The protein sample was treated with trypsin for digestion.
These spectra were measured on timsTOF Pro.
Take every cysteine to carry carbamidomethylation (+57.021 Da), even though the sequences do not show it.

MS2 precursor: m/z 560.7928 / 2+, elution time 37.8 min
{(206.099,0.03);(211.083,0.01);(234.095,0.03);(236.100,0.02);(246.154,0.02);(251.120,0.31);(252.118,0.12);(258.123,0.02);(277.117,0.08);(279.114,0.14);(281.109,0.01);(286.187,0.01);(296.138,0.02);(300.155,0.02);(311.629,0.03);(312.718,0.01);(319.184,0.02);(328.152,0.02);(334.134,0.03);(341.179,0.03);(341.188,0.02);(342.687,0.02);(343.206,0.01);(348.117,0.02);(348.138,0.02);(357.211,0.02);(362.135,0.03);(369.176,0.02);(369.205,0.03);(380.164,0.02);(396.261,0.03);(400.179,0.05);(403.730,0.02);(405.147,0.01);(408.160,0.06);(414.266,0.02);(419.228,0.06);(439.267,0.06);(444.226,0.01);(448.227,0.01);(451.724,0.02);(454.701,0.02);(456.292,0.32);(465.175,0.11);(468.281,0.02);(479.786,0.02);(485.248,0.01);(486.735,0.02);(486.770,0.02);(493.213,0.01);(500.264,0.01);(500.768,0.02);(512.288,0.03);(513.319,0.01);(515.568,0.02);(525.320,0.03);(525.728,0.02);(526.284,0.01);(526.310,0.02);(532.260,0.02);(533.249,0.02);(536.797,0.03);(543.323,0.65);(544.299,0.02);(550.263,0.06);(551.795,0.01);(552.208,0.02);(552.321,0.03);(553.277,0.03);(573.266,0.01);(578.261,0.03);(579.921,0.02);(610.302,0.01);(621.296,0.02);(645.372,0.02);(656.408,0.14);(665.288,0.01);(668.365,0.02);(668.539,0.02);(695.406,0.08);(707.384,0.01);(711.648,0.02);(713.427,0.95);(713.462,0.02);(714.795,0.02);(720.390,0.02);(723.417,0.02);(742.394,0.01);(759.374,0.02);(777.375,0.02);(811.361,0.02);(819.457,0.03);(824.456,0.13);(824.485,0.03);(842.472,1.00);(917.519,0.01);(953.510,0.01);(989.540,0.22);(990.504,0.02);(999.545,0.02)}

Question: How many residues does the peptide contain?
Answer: 10 amino acid residues.

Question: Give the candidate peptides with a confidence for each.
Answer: MFEGLSPLAR
Assignment confidence: 99%
Other contenders: none in contention

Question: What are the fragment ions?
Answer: {"y2": 246.154, "a2": 251.120, "internal FE": 277.117, "b2": 279.114, "internal EGL": 300.155, "a3": 380.164, "b3": 408.160, "y4-NH3": 439.267, "y4": 456.292, "b4": 465.175, "y9-NH3++": 486.770, "y5-H2O": 525.320, "y5": 543.323, "a5": 550.263, "p-H2O++": 551.795, "b5": 578.261, "y6": 656.408, "b6": 665.288, "y7": 713.427, "y8-H2O": 824.456, "y8": 842.472, "y9": 989.540}

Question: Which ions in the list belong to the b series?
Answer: b2, b3, b4, b5 and b6.

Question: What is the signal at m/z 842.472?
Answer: Assignment for m/z 842.472: y8, i.e. the last 8 residues (EGLSPLAR), charge 1+.